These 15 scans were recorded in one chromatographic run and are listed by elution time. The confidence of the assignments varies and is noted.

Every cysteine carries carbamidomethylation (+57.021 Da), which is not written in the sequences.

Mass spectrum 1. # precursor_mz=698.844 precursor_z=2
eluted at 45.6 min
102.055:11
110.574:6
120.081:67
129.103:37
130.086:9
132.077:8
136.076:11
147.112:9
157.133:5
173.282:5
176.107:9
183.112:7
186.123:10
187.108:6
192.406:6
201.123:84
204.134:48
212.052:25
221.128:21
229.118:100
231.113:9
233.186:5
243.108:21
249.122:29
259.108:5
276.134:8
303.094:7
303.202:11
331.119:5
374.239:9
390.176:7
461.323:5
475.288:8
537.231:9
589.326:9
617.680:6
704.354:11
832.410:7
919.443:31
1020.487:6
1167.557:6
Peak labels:
147.112 → y1 +K
204.134 → y2 +G
303.202 → y3 +V
374.239 → y4 +A
475.288 → y5 +T
589.326 → y6 +N
704.354 → y7 +D
832.410 → y8 +Q
919.443 → y9 +S
1020.487 → y10 +T
1167.557 → y11 +F
229.118 → b2 +VE
129.103 → y1-H2O
130.086 → y1-NH3
186.123 → y2-H2O
187.108 → y2-NH3
201.123 → a2
221.128 → internal-FT-CO
231.113 → internal-FT-H2O
249.122 → internal-FT
102.055 → Imm-E
120.081 → Imm-F
Top candidate: VEFTSQDNTAVGK at M+1
ID confidence: secure, 99%

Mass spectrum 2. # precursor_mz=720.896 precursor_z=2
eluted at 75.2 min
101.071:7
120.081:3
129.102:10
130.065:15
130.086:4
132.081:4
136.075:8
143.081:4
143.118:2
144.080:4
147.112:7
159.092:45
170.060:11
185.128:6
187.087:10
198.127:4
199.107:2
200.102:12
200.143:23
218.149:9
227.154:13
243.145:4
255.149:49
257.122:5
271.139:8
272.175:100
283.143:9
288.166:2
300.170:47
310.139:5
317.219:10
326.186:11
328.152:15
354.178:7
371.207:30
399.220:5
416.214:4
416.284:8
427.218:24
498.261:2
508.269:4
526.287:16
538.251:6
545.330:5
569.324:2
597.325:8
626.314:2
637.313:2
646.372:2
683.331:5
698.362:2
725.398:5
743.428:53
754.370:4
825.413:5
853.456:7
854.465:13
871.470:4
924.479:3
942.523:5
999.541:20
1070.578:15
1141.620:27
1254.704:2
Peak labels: no ion series assigned
Top candidate: no peptide assigned

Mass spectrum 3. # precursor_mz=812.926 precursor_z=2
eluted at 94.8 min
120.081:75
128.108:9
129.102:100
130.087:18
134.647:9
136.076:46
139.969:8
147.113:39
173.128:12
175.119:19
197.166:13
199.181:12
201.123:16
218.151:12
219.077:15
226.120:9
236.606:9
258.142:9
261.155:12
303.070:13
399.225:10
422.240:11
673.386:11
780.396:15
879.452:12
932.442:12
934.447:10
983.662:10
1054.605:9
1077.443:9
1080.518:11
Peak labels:
147.113 → y1 +K
218.151 → y2 +A
422.240 → y4 +GF
780.396 → y8
879.452 → y9 +V
129.102 → y1-H2O
130.087 → y1-NH3
201.123 → y2-NH3
1080.518 → y11-NH3
399.225 → internal-VLAD
120.081 → Imm-F
Top candidate: KVLADM[Oxidation]AVTDAAGFAK at M+1
ID confidence: probable, 90%

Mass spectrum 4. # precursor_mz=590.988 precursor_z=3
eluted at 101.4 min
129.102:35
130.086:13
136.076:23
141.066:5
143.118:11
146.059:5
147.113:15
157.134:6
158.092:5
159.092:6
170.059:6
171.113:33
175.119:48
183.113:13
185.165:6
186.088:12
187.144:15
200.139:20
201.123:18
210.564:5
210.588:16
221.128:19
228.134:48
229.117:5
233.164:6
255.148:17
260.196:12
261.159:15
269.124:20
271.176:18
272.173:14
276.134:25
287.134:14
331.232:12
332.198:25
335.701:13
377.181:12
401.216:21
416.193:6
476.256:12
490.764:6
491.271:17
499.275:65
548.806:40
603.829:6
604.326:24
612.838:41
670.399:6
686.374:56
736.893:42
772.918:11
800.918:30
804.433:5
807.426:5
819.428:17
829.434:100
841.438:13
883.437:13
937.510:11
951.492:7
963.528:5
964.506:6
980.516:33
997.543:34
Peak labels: no ion series assigned
Top candidate: no reliable match

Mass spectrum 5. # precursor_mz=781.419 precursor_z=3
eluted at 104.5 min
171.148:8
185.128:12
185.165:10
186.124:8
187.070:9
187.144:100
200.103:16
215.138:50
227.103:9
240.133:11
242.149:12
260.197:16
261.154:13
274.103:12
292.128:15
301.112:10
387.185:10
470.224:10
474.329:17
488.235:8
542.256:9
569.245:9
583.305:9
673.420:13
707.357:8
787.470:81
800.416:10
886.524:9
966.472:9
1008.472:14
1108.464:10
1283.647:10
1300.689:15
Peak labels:
260.197 → y2 +LK
187.144 → y3^2 +L
474.329 → y4 +T
673.420 → y6 +AQ
787.470 → y7 +N
886.524 → y8 +V
1300.689 → y12
215.138 → b2 +TL
488.235 → b5 +TDG
800.416 → b8 +IAQ
1283.647 → y12-NH3
470.224 → b5-H2O
583.305 → b6-H2O
185.128 → internal-IA
187.070 → internal-GE
200.103 → internal-AQ
242.149 → internal-QL
274.103 → internal-TDG
301.112 → internal-GEN
387.185 → internal-LTDG
Top candidate: TLTDGIAQLQGENNVNAQTLLK at M+1
ID confidence: probable, 90%

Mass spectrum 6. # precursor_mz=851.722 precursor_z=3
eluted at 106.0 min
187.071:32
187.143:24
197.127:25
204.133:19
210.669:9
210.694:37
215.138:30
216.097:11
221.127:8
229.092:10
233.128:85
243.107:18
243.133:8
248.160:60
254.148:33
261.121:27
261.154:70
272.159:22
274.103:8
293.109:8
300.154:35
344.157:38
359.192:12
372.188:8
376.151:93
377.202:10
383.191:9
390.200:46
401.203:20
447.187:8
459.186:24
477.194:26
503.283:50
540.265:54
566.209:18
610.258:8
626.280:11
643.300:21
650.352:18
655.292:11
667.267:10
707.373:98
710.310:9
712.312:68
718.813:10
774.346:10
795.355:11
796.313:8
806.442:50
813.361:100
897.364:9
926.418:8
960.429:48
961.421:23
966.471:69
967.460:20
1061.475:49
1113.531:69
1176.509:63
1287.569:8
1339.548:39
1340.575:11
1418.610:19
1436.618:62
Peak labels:
204.133 → y2 +GK
261.154 → y3 +G
390.200 → y4 +E
503.283 → y5 +L
650.352 → y6 +F
707.373 → y7 +G
806.442 → y8 +V
966.471 → y9 +C
1113.531 → y10 +F
774.346 → y14^2
447.187 → b8^2
655.292 → b12^2
372.188 → y4-H2O
300.154 → internal-LEG
Top candidate: CEASYPGKITSN[Deamidated]MFCVGFLEGGK
ID confidence: favoured, 80%
Other contenders: CEASYPGKITSNMFCVGFLEGGK at M+1 - outside chance, 5%
The 1 Da shift has two readings: isotope or deamidation.

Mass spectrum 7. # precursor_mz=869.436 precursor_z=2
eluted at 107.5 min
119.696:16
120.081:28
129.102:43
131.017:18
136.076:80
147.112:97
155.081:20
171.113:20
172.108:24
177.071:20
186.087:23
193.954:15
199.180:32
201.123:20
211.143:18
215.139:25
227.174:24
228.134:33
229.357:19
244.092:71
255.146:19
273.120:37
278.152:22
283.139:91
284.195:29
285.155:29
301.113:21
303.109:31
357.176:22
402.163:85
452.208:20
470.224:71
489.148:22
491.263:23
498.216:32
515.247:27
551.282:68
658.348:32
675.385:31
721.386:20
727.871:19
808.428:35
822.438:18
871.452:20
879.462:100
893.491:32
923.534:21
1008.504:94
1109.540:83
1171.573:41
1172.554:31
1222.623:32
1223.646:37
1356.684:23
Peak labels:
147.112 → y1 +K
278.152 → y2 +M
551.282 → y5 +SSV
721.386 → y7 +GL
808.428 → y8 +S
879.462 → y9 +A
1008.504 → y10 +E
1109.540 → y11 +T
1222.623 → y12 +I
273.120 → b3 +TGN
402.163 → b4 +E
515.247 → b5 +L
129.102 → y1-H2O
498.216 → b5-NH3
301.113 → internal-GNE
357.176 → internal-NEL
Top candidate: TGNELITEASGLSSVMK at M+1
ID confidence: probable, 90%

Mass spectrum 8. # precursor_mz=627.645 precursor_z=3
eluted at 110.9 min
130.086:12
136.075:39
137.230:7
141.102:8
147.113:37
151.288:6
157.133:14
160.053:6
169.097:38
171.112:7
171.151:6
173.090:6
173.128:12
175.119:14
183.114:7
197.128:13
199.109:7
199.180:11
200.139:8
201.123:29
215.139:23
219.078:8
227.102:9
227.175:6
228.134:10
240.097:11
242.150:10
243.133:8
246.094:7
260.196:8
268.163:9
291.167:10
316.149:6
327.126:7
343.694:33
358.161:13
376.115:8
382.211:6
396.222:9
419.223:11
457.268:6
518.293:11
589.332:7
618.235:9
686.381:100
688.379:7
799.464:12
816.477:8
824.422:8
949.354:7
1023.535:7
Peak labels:
147.113 → y1 +K
291.167 → y3 +SG
419.223 → y4 +Q
518.293 → y5 +V
589.332 → y6 +A
686.381 → y7 +P
343.694 → y7^2
799.464 → y8 +L
243.133 → b2 +IE
358.161 → b3 +D
618.235 → b5 +ME
130.086 → y1-NH3
949.354 → b8-H2O
215.139 → a2
141.102 → internal-PA-CO
169.097 → internal-PA
171.112 → internal-AV
173.128 → internal-SI-CO
183.114 → internal-SI-H2O
199.180 → internal-IL-CO
200.139 → internal-VQ-CO
201.123 → internal-SI
227.175 → internal-IL
228.134 → internal-VQ
268.163 → internal-PAV
316.149 → internal-DSI
376.115 → internal-EDM
396.222 → internal-PAVQ
Top candidate: IEDMEFDSILPAVQSGK at M+2
ID confidence: secure, 99%

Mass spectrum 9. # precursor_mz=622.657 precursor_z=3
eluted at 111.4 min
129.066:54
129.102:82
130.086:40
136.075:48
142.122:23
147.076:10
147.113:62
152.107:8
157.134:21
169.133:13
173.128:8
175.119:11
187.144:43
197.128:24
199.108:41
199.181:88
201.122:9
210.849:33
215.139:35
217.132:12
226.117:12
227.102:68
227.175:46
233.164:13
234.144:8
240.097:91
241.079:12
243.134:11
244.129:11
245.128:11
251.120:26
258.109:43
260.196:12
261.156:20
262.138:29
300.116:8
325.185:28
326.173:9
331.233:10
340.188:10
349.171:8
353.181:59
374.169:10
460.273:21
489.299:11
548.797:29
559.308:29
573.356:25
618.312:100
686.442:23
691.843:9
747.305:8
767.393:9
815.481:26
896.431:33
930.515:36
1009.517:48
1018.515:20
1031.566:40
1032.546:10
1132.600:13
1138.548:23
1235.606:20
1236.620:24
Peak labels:
147.113 → y1 +K
262.138 → y2 +D
489.299 → y4 +KV
767.393 → y6 +YD
896.431 → y7 +E
1009.517 → y8 +I
1138.548 → y9 +E
1235.606 → y10 +P
618.312 → y10^2
691.843 → y11^2 +F
258.109 → b2 +EQ
129.102 → y1-H2O
130.086 → y1-NH3
244.129 → y2-H2O
240.097 → b2-H2O
241.079 → b2-NH3
353.181 → b3-H2O
340.188 → internal-PEI
374.169 → internal-FPE
136.075 → Imm-Y
1236.620 → y10 isotope
Top candidate: EQIIFPEIEYDKVDK
ID confidence: probable, 90%

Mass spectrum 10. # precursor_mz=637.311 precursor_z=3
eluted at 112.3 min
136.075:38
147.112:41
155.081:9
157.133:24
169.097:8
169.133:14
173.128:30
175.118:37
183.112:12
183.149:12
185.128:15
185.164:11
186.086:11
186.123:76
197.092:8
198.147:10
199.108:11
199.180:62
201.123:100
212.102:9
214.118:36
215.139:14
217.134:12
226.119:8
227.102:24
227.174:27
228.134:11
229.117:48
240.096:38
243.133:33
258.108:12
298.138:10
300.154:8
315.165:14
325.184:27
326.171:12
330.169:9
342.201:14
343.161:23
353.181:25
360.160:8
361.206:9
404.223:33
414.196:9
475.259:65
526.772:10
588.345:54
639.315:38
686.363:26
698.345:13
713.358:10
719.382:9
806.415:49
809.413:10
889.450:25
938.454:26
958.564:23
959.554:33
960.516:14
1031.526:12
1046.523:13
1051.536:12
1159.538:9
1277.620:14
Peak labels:
175.118 → y1 +R
404.223 → y4 +GTA
475.259 → y5 +A
588.345 → y6 +I
719.382 → y7 +M
806.415 → y8 +S
229.117 → b2 +DL
343.161 → b3 +N
414.196 → b4 +A
889.450 → y9-CH4SO
1031.526 → y11-CH4SO
938.454 → b10-H2O
201.123 → a2
315.165 → a3
Top candidate: DLNAASLEAAM[Oxidation]SMIAGTAR at M+1
ID confidence: secure, 99%

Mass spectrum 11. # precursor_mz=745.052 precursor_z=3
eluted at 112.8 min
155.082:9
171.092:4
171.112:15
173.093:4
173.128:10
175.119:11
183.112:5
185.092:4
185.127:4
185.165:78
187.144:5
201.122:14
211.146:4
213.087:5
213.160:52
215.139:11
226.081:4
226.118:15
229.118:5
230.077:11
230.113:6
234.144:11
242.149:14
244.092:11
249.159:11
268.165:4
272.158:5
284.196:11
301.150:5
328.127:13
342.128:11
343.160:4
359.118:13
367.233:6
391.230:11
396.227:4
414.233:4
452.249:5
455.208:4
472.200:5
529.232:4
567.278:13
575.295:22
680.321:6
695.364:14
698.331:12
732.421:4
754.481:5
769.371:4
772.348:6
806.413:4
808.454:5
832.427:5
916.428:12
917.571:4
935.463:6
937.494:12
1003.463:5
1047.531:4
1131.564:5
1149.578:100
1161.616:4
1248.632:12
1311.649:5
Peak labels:
234.144 → y2 +SK
452.249 → y4 +AF
567.278 → y5 +D
695.364 → y6 +K
808.454 → y7 +L
937.494 → y8 +E
1149.578 → y10 +PD
575.295 → y10^2
1248.632 → y11 +V
213.160 → b2 +LV
284.196 → b3 +A
1131.564 → y10-H2O
367.233 → b4-H2O
185.165 → a2
155.082 → internal-AT-H2O
171.112 → internal-VA
173.093 → internal-AT
185.092 → internal-PD-CO
201.122 → internal-LD-CO
213.087 → internal-PD
226.081 → internal-NE-H2O
229.118 → internal-LD
230.077 → internal-DN
230.113 → internal-TAG
242.149 → internal-AGL
244.092 → internal-NE
272.158 → internal-VAT
301.150 → internal-ATAG
342.128 → internal-PDE
343.160 → internal-LDN
359.118 → internal-DNE
472.200 → internal-LDNE
698.331 → internal-PDELKD
Top candidate: LVATAGLDNEVPDELKDAFSK at M+1
ID confidence: secure, 99%

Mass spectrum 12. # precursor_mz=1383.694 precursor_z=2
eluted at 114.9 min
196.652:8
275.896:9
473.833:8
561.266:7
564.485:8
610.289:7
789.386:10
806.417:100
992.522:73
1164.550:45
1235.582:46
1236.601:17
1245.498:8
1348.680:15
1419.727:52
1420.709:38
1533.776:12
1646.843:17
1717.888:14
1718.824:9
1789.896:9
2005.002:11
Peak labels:
610.289 → y5
806.417 → y7 +PV
992.522 → y9 +SV
1164.550 → y11 +GD
1235.582 → y12 +A
1348.680 → y13 +L
1419.727 → y14 +A
1646.843 → y16 +NI
1717.888 → y17 +A
2005.002 → y20 +TDA
789.386 → y7-NH3
Top candidate: VTGFENITDAANIALAGDSVPVGQYSR at M+1
ID confidence: probable, 90%

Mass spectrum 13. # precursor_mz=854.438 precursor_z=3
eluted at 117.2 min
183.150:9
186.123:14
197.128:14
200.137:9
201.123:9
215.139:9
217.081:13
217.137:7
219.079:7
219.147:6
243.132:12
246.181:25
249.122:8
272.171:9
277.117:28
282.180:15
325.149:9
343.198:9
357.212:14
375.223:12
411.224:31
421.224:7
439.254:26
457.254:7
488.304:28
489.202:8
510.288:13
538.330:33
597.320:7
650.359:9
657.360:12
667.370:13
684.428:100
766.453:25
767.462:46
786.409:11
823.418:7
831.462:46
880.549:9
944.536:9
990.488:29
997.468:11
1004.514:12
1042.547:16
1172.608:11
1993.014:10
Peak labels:
246.181 → y2 +VK
375.223 → y3 +E
488.304 → y4 +L
538.330 → b6
667.370 → b7 +E
766.453 → b8 +V
457.254 → b9^2 +F
1042.547 → b10 +E
357.212 → y3-H2O
650.359 → b7-NH3
282.180 → internal-PAL
411.224 → internal-PALE
510.288 → internal-PALEV
657.360 → internal-PALEVF
767.462 → b8 isotope
Top candidate: AGKPALEVFEEAM[Oxidation]N[Deamidated]NIMPLLEVK at M+1
ID confidence: uncertain, 45%
Other contenders: AGKPALEVFEEAM[Oxidation]NN[Deamidated]IMPLLEVK at M+1 - uncertain, 40%

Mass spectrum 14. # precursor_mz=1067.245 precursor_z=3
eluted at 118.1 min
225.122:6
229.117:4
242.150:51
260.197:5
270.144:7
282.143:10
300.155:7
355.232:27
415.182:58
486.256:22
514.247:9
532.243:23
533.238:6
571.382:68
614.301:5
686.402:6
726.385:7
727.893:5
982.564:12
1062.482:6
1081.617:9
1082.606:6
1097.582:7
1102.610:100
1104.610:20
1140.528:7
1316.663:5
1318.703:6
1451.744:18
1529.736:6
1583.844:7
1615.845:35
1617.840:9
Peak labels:
260.197 → y2 +LK
571.382 → y5 +PTL
686.402 → y6 +D
1102.610 → y10
1615.845 → y15
242.150 → b2 +IQ
355.232 → b3 +L
982.564 → b9
1081.617 → b10 +V
225.122 → b2-NH3
726.385 → b14-H2O^2
229.117 → internal-LD
270.144 → internal-PAT
282.143 → internal-PTT-H2O
300.155 → internal-PTT
415.182 → internal-PTTD
514.247 → internal-PTTDV
Top candidate: IQLLDGDKVVSEATLPTTDVPATFDPTLLK at M+2
ID confidence: probable, 90%

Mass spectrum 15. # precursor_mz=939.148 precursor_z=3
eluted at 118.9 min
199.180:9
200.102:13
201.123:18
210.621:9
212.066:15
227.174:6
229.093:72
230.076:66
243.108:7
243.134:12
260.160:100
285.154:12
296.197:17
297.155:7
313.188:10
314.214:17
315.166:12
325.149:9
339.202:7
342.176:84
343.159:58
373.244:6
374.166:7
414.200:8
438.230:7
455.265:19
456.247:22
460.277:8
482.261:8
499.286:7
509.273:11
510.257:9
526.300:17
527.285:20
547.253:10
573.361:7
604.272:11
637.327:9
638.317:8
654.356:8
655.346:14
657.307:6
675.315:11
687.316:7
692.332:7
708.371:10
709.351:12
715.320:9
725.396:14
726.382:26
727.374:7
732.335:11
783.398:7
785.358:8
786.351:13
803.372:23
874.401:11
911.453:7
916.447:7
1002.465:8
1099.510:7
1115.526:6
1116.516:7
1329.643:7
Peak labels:
260.160 → y2 +LQ
373.244 → y3 +L
460.277 → y4 +S
573.361 → y5 +L
229.093 → b2 +NN
342.176 → b3 +I
455.265 → b4 +L
526.300 → b5 +A
655.346 → b6 +Q[Deamidated]
726.382 → b7 +A
783.398 → b8 +G
911.453 → b9 +Q
1329.643 → b13
243.134 → y2-NH3
212.066 → b2-NH3
325.149 → b3-NH3
438.230 → b4-NH3
509.273 → b5-NH3
637.327 → b6-H2O
638.317 → b6-NH3
708.371 → b7-H2O
709.351 → b7-NH3
199.180 → internal-IL-CO
200.102 → internal-AQ
201.123 → internal-LS
227.174 → internal-IL
243.108 → internal-NQ
285.154 → internal-QGV
313.188 → internal-LAQ
374.166 → internal-STQG
Top candidate: NNILAQ[Deamidated]AGQSM[Oxidation]LAQANQSTQGVLSLLQ
ID confidence: uncertain, 40%
Other contenders: NN[Deamidated]ILAQAGQSM[Oxidation]LAQANQSTQGVLSLLQ - outside chance, 35%; N[Deamidated]NILAQAGQSM[Oxidation]LAQANQSTQGVLSLLQ - outside chance, 15%
Positional isomers that this scan does not fully resolve.

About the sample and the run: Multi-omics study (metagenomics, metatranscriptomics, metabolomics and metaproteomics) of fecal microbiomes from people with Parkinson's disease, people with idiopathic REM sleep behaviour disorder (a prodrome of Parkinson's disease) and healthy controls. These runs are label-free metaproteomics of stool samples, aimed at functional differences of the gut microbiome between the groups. Conditions of this sample: organism: human gut metagenome; material: feces; clinical group: idiopathic REM sleep behaviour disorder. Enzyme: trypsin. Spectra were acquired on Q Exactive HF.